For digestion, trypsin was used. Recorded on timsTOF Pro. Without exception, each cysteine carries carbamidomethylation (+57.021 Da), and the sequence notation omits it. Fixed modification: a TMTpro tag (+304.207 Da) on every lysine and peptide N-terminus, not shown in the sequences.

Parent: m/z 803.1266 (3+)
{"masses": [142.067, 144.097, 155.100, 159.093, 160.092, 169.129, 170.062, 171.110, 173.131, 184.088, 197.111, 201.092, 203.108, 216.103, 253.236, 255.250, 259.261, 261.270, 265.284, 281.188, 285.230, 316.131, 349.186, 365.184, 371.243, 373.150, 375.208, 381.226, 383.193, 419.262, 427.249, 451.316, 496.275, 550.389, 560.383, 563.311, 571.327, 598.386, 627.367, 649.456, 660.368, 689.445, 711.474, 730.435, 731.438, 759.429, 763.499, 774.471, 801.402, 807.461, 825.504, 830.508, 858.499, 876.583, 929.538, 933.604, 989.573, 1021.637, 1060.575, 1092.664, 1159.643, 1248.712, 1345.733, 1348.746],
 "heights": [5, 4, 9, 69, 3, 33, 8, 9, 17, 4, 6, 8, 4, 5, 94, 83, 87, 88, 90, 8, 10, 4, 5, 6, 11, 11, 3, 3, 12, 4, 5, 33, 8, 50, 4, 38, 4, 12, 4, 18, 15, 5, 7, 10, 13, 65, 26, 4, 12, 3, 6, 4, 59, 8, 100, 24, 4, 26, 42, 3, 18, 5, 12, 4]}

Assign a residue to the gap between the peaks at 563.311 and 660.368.
The spacing of 97.057 matches proline (P), whose residue mass is 97.053.

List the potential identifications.
* NSGPVVAMVWEGLNVVK	very high, 99%

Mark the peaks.
b7 (929.538), imm(W) (159.093), b5 (759.429), b6 (858.499), y2 (550.389), b8 (1060.575), b3 (563.311), y1 (451.316), y4 (763.499), y6 (933.604), b9 (1159.643), y3 (649.456), b4 (660.368), a5 (731.438), b10 (1345.733), int WEG (373.150), y5 (876.583), y8 (1248.712), b1 (419.262), int WE (316.131), a6 (830.508)

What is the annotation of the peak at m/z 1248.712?
Peak at m/z 1248.712, assigned y8: the last 8 residues (WEGLNVVK), charge 1+.

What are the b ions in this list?
b1, b3, b4, b5, b6, b7, b8, b9 and b10.